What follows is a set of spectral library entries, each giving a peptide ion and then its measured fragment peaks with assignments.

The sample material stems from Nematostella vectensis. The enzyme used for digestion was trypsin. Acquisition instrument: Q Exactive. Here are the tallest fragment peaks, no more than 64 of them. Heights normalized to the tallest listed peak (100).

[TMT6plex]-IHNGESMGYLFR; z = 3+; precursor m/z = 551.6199
102.0549 = 9 <imm. E>,
104.0526 = 16 <imm. M>,
110.0712 = 59 <imm. H>,
112.0868 = 4 <imm. R-17>,
116.0704 = 3,
120.0805 = 22 <imm. F>,
136.0752 = 22 <imm. Y>,
143.0810 = 10,
158.0913 = 11 <y1-17>,
172.0710 = 8 <internal-NG>,
175.1183 = 52 <y1>,
176.1589 = 6,
187.0706 = 4 <internal-GE>,
190.0968 = 7,
193.0961 = 6 <internal-GY-28>,
206.0569 = 5,
219.0788 = 4 <internal-SM>,
221.0913 = 7 <internal-GY>,
230.1693 = 34 <cleaved tag>,
233.1636 = 6,
248.1800 = 7,
276.0999 = 4 <internal-SMG>,
288.2017 = 18,
301.1128 = 3 <internal-NGE>,
303.6803 = 6,
305.1593 = 16 <y2-17>,
315.2580 = 19 <a1>,
322.1859 = 12 <y2>,
334.1747 = 7 <internal-GYL>,
343.2527 = 56 <b1>,
352.1313 = 6 <internal-MGY>,
376.2743 = 15,
416.2188 = 4,
418.2431 = 7 <y3-17>,
435.2697 = 16 <y3>,
439.1621 = 3 <internal-SMGY>,
452.3166 = 53 <a2>,
480.3113 = 100 <b2>,
497.3383 = 5,
528.2584 = 5 <b8(2+)>,
566.3591 = 7 <a3>,
594.3535 = 68 <b3>,
598.3314 = 13 <y4>,
651.3750 = 88 <b4>,
655.3535 = 72 <y5>,
694.3832 = 4,
735.3959 = 24,
752.4223 = 24 <a5>,
763.3901 = 25 <b5-17>,
780.4172 = 32 <b5>,
786.3932 = 26 <y6>,
804.4180 = 5,
814.4020 = 4,
822.4266 = 5,
832.4120 = 21,
839.4545 = 5 <a6>,
849.4381 = 23 <b6-18>,
867.4492 = 19 <b6>,
873.4250 = 43 <y7>,
1002.4662 = 8 <y8>,
1059.4888 = 13 <y9>,
1101.5073 = 25,
1101.6383 = 4,
1173.5289 = 4 <y10>
Certainty: very strong

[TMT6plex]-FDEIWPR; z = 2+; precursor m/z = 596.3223
102.0548 = 2 <imm. E>,
110.0711 = 4,
112.0865 = 17 <imm. R-17>,
115.0863 = 11,
116.0704 = 3,
120.0805 = 10 <imm. F>,
132.0801 = 3,
136.0753 = 2,
140.0812 = 15,
157.1079 = 3 <y1-18>,
158.0917 = 12 <y1-17>,
159.0910 = 76 <imm. W>,
170.0591 = 2,
175.1182 = 33 <y1>,
176.1590 = 6,
185.1026 = 3,
187.0857 = 7,
188.1589 = 8,
212.1384 = 9,
230.1491 = 5,
230.1691 = 45 <cleaved tag>,
245.0758 = 4 <internal-DE>,
254.1597 = 3 <y2-18>,
255.1440 = 66 <y2-17>,
272.1703 = 37 <y2>,
335.1346 = 3,
349.2420 = 8 <a1>,
358.1587 = 3 <internal-DEI>,
376.2742 = 9,
377.2374 = 10 <b1>,
392.1434 = 2,
394.2637 = 2,
420.2787 = 3,
424.1957 = 6,
441.2230 = 15 <y3-17>,
458.2494 = 10 <y3>,
464.1782 = 2,
475.3420 = 7,
492.2635 = 52 <b2>,
549.2664 = 3,
571.3326 = 29 <y4>,
574.4102 = 3,
577.2598 = 3,
593.3107 = 14 <a3>,
621.3055 = 92 <b3>,
682.3637 = 3 <y5-18>,
692.4066 = 5,
700.3741 = 51 <y5>,
706.3948 = 17 <a4>,
733.4009 = 3,
734.3887 = 77 <b4>,
735.3439 = 3,
763.3397 = 3,
791.4089 = 4,
815.4010 = 14 <y6>,
876.4789 = 4,
892.4723 = 14 <a5>,
920.4669 = 25 <b5>,
962.4682 = 13,
1016.4808 = 15,
1033.5045 = 35,
1034.5021 = 100,
1062.5005 = 2,
1173.6180 = 3
Certainty: very strong

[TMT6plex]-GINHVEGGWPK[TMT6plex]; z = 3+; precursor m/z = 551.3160
110.0711 = 100 <imm. H>,
112.0868 = 2,
120.0805 = 2,
132.0803 = 2,
136.0751 = 2,
158.0918 = 2,
158.1354 = 1,
159.0910 = 16 <imm. W>,
170.0592 = 2,
175.1183 = 11,
176.1590 = 5,
187.0708 = 2 <internal-EG>,
188.1589 = 3,
201.1227 = 2 <internal-VE-28>,
209.1384 = 2,
229.1176 = 2 <internal-VE>,
230.1693 = 30 <cleaved tag>,
248.1798 = 3,
272.1344 = 2,
287.1905 = 3 <b1>,
298.1746 = 1,
315.2012 = 3,
330.2691 = 1,
331.2170 = 2,
372.2792 = 3 <a2>,
376.2742 = 15 <y1>,
384.1656 = 2,
400.2739 = 7 <b2>,
417.2997 = 2,
430.2849 = 1,
472.3230 = 2,
473.3268 = 87 <y2>,
486.3217 = 5 <a3>,
514.3169 = 73 <b3>,
606.3533 = 4,
607.3871 = 1,
616.3718 = 1,
623.3800 = 28 <a4>,
630.3992 = 2,
634.3478 = 7 <b4-17>,
651.3748 = 79 <b4>,
659.4042 = 3 <y3>,
673.3953 = 1,
687.4114 = 1,
701.4371 = 3,
705.4196 = 1,
716.4257 = 2 <y4>,
722.4482 = 5 <a5>,
750.4438 = 9 <b5>,
773.4471 = 9 <y5>,
802.4396 = 3,
814.5204 = 2,
879.4845 = 7 <b6>,
884.4795 = 3 <y6-18>,
902.4890 = 9 <y6>,
936.5067 = 6 <b7>,
944.5724 = 3,
945.5446 = 7,
946.5726 = 1,
993.5276 = 6 <b8>,
1001.5596 = 1 <y7>,
1084.6663 = 2,
1151.6096 = 3,
1335.7581 = 1
Certainty: very strong

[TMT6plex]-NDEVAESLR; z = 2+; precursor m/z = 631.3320
102.0549 = 13 <imm. E>,
110.0712 = 12,
112.0869 = 11 <imm. R-17>,
113.0708 = 4,
115.0863 = 7,
116.0703 = 6,
136.0752 = 8,
140.0465 = 8,
156.1128 = 6,
158.0918 = 22 <y1-17>,
158.1355 = 4,
173.1276 = 13 <internal-SL-28>,
175.1183 = 98 <y1>,
175.1555 = 3,
176.1590 = 14,
188.1589 = 12,
199.0708 = 3,
201.0862 = 7 <internal-AE>,
201.1226 = 10 <internal-SL>,
218.1805 = 4,
230.1693 = 78 <cleaved tag>,
247.1955 = 4,
248.1796 = 11,
270.1073 = 5 <internal-AES-18>,
271.1751 = 12 <y2-17>,
288.1176 = 3 <internal-AES>,
288.2015 = 5 <y2>,
301.2053 = 3,
316.2163 = 6 <a1>,
340.1963 = 3,
344.1786 = 3,
344.2116 = 14 <b1>,
358.2070 = 8 <y3-17>,
362.2224 = 4,
375.2337 = 36 <y3>,
376.2746 = 11,
379.6964 = 12,
387.2533 = 5,
459.2384 = 38 <b2>,
560.2859 = 6 <a3>,
575.3115 = 8 <y5>,
588.2805 = 38 <b3>,
589.0087 = 6,
622.8682 = 4,
659.3540 = 8 <a4>,
674.3806 = 18 <y6>,
687.3484 = 41 <b4>,
730.3894 = 3 <a5>,
758.3845 = 37 <b5>,
785.4088 = 3 <y7-18>,
859.4346 = 9 <a6>,
887.4272 = 35 <b6>,
901.4212 = 4 <y8-17>,
918.4471 = 13 <y8>,
946.4619 = 4 <a7>,
956.4478 = 16 <b7-18>,
974.4604 = 27 <b7>,
1015.4692 = 5,
1032.4891 = 14,
1069.5221 = 5 <b8-18>,
1086.5002 = 12,
1103.5277 = 26,
1104.5240 = 100,
1243.6429 = 15
Certainty: very strong

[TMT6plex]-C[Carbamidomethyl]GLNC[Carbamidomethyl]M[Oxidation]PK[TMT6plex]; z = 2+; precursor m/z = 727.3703
158.1354 = 1,
176.1590 = 4,
188.1589 = 2,
230.1693 = 17 <cleaved tag>,
273.2111 = 1,
362.2044 = 4 <a1>,
376.2743 = 2 <y1>,
390.1992 = 6 <b1>,
447.2209 = 4 <b2>,
471.3107 = 3,
473.3267 = 15 <y2>,
530.3478 = 2,
532.3094 = 3 <a3>,
556.3638 = 4 <y3-64>,
560.3045 = 4 <b3>,
649.8657 = 2,
674.3466 = 6 <b4>,
686.3650 = 2,
716.3932 = 3 <y4-64>,
719.8568 = 4,
775.3395 = 3,
806.3817 = 4 <a5>,
830.4351 = 4 <y5-64>,
834.3719 = 5 <b5>,
889.4178 = 1,
917.4129 = 5 <b6-64>,
943.5201 = 1 <y6-64>,
981.4114 = 1 <b6>,
1000.5402 = 4 <y7-64>,
1032.4763 = 2,
1075.4780 = 1,
1160.5709 = 4,
1214.5834 = 2,
1231.6077 = 10,
1232.6058 = 24,
1272.7090 = 4,
1286.6667 = 1,
1295.6071 = 2,
1296.6025 = 3,
1304.6797 = 8,
1372.7064 = 6,
1389.7332 = 100
Certainty: very strong

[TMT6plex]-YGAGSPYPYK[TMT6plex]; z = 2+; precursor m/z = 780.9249
100.1025 = 2,
158.1353 = 4,
176.1588 = 14,
188.1588 = 10,
219.1458 = 3,
229.1653 = 2,
230.1691 = 100 <cleaved tag>,
233.1273 = 6 <internal-PY-28>,
248.1797 = 2,
261.1220 = 4 <internal-PY>,
273.2109 = 2,
301.2056 = 3,
313.2419 = 2,
365.2368 = 13 <a1>,
376.2740 = 41 <y1>,
386.2581 = 4,
393.2314 = 21 <b1>,
450.2529 = 14 <b2>,
461.2362 = 3,
478.2637 = 4,
479.2608 = 9,
493.2946 = 9 <a3>,
518.2575 = 2,
521.2896 = 16 <b3>,
539.3368 = 5 <y2>,
572.3939 = 13,
578.3108 = 17 <b4>,
631.3403 = 4,
636.3886 = 82 <y3>,
637.3474 = 18 <a5>,
643.4305 = 3,
647.3317 = 6 <b5-18>,
665.3425 = 36 <b5>,
680.4087 = 2,
700.3958 = 4,
737.8954 = 3,
739.3760 = 4,
740.4832 = 4,
765.9166 = 3,
791.3694 = 2,
799.4508 = 8 <y4>,
837.5350 = 14,
896.5038 = 32 <y5>,
897.4597 = 18 <a7>,
920.4122 = 3,
925.4572 = 26 <b7>,
983.5350 = 6 <y6>,
1011.4857 = 2,
1040.5563 = 8 <y7>,
1048.4697 = 4,
1111.5922 = 3 <y8>,
1157.5784 = 4 <a9>,
1168.6145 = 11 <y9>,
1185.5730 = 5 <b9>,
1203.5833 = 2,
1291.8431 = 2,
1331.6781 = 7,
1385.6982 = 4,
1402.7150 = 15,
1403.7124 = 38,
1475.7828 = 5,
1502.7783 = 5,
1523.7831 = 2,
1542.8275 = 8
Certainty: very strong